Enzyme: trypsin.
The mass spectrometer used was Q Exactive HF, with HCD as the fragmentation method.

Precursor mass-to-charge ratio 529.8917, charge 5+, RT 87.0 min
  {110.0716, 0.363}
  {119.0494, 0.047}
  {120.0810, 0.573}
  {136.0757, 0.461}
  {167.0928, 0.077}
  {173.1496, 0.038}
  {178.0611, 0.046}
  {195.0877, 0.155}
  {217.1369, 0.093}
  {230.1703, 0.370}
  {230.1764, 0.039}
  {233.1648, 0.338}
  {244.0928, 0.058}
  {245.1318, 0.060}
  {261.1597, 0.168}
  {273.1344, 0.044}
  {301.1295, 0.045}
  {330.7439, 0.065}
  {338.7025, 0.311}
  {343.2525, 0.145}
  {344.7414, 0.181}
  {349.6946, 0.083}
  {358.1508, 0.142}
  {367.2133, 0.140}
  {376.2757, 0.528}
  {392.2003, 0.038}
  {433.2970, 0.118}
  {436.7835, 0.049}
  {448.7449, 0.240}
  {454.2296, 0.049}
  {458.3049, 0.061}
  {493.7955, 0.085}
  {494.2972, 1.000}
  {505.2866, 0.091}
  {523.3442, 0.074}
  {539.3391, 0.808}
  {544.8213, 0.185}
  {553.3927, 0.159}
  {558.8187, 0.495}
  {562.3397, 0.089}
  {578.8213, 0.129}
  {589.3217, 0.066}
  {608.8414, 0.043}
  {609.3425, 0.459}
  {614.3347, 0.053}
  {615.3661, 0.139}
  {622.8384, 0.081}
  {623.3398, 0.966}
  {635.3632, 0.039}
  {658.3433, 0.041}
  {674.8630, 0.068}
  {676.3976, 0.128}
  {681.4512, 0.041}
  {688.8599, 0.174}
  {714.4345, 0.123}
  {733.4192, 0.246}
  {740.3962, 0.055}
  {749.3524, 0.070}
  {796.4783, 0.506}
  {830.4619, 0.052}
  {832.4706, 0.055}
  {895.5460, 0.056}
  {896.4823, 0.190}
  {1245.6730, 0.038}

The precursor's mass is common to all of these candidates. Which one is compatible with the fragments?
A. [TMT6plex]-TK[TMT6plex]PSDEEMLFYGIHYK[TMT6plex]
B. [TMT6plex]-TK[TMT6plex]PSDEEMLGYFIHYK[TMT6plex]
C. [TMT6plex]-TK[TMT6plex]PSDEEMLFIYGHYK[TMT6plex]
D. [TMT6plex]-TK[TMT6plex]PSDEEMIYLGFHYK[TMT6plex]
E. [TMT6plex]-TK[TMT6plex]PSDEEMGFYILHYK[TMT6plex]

Option C, [TMT6plex]-TK[TMT6plex]PSDEEMLFIYGHYK[TMT6plex]. Tally of matched b and y ions: 14 for A, 14 for B, 18 for C, 13 for D and 12 for E.

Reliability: confident
Peak assignments: b5^2+ (494.2972) | b7^2+ (623.3398) | y2 (539.3391) | F immonium (120.0810) | y1 (376.2757) | b6^2+ (558.8187) | Y immonium (136.0757) | tag ion (230.1703) | H immonium (110.0716) | internal LF-28 (233.1648) | y3^2+ (338.7025) | y4 (733.4192) | y5^2+ (448.7449) | y5 (896.4823) | b2^2+ (344.7414) | b8^2+ (688.8599) | internal LF (261.1597) | internal GH (195.0877) | internal YGH (358.1508) | y4^2+ (367.2133) | y7^2+ (578.8213) | y3 (676.3976) | internal ML-28 (217.1369) | y6^2+ (505.2866) | internal GH-28 (167.0928) | internal ML (245.1318) | b7-18^2+ (614.3347) | b4^2+ (436.7835) | internal HY (301.1295) | internal HY-28 (273.1344) | y8^2+ (635.3632) | b7 (1245.6730) | internal MLF (392.2003)